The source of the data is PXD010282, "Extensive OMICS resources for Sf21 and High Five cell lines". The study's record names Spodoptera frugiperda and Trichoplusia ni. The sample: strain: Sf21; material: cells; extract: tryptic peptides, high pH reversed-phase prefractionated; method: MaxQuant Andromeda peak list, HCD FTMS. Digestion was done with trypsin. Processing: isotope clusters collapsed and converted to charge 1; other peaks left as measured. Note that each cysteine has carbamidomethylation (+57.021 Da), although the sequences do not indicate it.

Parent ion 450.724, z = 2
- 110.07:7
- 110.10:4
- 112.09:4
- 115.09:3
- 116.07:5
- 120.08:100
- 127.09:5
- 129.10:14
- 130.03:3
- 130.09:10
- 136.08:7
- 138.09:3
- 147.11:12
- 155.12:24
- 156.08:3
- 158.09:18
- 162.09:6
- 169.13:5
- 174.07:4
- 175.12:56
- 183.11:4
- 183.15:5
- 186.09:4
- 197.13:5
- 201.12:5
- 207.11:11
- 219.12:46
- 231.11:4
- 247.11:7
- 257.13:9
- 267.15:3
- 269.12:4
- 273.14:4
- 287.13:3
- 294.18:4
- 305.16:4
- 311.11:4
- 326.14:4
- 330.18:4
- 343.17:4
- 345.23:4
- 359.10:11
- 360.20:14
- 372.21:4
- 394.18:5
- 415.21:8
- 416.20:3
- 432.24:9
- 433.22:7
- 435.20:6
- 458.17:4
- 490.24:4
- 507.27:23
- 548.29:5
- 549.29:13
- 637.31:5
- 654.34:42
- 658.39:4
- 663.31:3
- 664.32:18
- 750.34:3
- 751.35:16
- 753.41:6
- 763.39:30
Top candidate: M[+15.9949]VFFGQR (99%)
Monoisotopic mass: 899.4324 Da; Cleavages seen: 5 of 6; Order not shown by the fragments: G5-Q6
Identified fragments:
175.12 → y1
360.20 → y3
507.27 → y4
654.34 → y5
753.41 → y6
247.11 → b2
394.18 → b3
158.09 → y1-NH3
343.17 → y3-NH3
490.24 → y4-NH3
637.31 → y5-NH3
183.11 → b2-CH4SO
330.18 → b3-CH4SO
219.12 → a2
186.09 → internal-GQ
112.09 → immonium R-NH3
120.08 → immonium F